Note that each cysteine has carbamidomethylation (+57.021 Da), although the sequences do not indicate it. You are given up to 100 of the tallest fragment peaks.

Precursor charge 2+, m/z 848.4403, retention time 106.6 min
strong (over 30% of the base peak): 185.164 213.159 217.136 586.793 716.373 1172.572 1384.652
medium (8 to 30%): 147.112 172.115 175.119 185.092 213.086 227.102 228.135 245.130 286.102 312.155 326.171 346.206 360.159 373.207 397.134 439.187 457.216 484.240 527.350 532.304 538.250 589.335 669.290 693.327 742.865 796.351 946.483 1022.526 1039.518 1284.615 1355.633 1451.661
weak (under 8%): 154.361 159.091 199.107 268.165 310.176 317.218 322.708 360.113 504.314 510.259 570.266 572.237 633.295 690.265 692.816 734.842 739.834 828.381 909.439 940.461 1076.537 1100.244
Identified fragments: 147.112 is y(1) +K | 346.206 is y(3) +AQ | 716.373 is y(6) +PSW | 946.483 is y(8) +VM | 1172.572 is y(10) +PE | 586.793 is y(10)²⁺ | 1384.652 is y(12) +PD | 213.159 is b(2) +IV | 185.164 is a(2) | 185.092 is internal PS | 199.107 is internal PE-CO | 213.086 is internal PD | 227.102 is internal PE | 312.155 is internal VPD | 326.171 is internal PEV | 360.159 is internal EVM | 538.250 is internal PDPEV | 570.266 is internal PSWAQ | 669.290 is internal PDPEVM | 159.091 is Imm-W
Peptide call: IVVPDPEVMPSWAQK [99%]
Modified residues: none; Chemical formula: C78H122N18O22S; Error: -2.4 ppm; Intensity explained: 57%; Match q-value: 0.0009; Source protein: Long-chain-fatty-acid--CoA ligase 6 (ACSL6, Q9UKU0); Organism: Homo sapiens; Measured neutral mass: 1694.866 Da; Peptide ends: one end was not made by the enzyme; Order not fixed by the main ion series: I1-V2, P4-D5, P6-E7, V8-M9, P10-W12, A13-Q14

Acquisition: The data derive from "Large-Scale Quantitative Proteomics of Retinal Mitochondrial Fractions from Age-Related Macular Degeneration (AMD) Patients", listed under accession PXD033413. The biological material was derived from Homo sapiens. Conditions of this sample: material: retinal pigment epithelium, organelle-enriched fraction; clinical group: early AMD (Minnesota Grading System stage 2). The peptides result from digestion with trypsin. The mass spectrometer used for acquisition was Orbitrap Fusion Lumos.